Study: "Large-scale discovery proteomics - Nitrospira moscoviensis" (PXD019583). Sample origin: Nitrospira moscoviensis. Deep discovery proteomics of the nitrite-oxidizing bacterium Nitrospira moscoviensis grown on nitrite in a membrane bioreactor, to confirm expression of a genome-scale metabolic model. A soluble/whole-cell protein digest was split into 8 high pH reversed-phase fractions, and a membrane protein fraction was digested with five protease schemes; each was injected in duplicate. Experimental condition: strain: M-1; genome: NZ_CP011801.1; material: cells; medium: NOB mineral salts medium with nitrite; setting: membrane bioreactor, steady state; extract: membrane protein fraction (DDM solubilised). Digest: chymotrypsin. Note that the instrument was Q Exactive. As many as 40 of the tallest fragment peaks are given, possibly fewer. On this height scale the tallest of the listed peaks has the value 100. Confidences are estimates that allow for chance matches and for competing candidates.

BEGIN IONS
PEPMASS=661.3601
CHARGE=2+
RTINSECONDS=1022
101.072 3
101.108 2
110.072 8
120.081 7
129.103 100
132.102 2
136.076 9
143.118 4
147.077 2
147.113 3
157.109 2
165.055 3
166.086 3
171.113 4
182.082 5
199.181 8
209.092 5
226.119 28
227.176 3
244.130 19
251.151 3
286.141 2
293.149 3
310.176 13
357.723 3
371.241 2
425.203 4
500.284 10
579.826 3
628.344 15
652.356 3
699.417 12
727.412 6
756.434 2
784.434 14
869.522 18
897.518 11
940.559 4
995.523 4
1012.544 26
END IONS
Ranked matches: {"RTIEQVGLDKY": "very strong"}
Theoretical neutral mass: 1320.7038 Da
Precursor mass error: +1.4 ppm
Cleavages seen: 8 of 10
Species: Nitrospira moscoviensis
Stretches of unproven order: R1-I3
Assigned peaks:
182.082 y1
310.176 y2
425.203 y3
371.241 b3
500.284 b4
628.344 b5
727.412 b6
784.434 b7
897.518 b8
1012.544 b9
293.149 y2-NH3
995.523 b9-NH3
699.417 a6
756.434 a7
869.522 a8
652.356 precursor-H2O++
286.141 internal GLD
101.072 Q immonium
101.108 K immonium
136.076 Y immonium